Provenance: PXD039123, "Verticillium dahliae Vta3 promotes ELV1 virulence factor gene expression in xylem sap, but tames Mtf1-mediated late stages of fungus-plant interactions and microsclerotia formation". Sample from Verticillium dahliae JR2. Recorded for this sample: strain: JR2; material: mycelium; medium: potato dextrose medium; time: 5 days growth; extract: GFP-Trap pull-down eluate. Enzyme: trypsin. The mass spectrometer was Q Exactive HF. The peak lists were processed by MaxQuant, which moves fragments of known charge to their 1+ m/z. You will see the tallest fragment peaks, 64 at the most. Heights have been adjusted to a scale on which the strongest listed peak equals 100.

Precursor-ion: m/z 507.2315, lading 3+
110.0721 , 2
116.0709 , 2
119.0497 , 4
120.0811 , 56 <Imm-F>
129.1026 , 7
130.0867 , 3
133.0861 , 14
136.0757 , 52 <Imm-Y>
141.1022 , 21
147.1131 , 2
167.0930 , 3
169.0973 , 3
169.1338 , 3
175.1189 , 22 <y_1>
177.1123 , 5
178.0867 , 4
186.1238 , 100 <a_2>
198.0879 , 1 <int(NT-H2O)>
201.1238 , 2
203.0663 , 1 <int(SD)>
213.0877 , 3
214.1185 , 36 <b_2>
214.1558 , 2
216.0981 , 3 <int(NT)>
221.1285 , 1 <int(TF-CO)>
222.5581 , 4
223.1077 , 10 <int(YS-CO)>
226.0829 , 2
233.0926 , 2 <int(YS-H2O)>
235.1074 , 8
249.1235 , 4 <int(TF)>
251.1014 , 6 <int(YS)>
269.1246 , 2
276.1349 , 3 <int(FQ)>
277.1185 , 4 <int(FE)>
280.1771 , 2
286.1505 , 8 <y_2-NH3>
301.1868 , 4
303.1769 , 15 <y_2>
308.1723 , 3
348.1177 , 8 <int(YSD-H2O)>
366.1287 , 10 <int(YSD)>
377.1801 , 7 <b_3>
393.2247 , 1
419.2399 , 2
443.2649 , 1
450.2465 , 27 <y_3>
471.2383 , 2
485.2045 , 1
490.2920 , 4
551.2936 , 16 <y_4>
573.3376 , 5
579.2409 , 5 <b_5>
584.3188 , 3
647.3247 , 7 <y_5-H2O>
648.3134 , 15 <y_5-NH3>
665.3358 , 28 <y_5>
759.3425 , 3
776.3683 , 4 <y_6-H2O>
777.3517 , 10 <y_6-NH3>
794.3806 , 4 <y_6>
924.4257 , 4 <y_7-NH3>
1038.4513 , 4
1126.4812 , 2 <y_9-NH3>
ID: [Carbamidomethyl]-GVYSDFENTFQR
Probability: 75%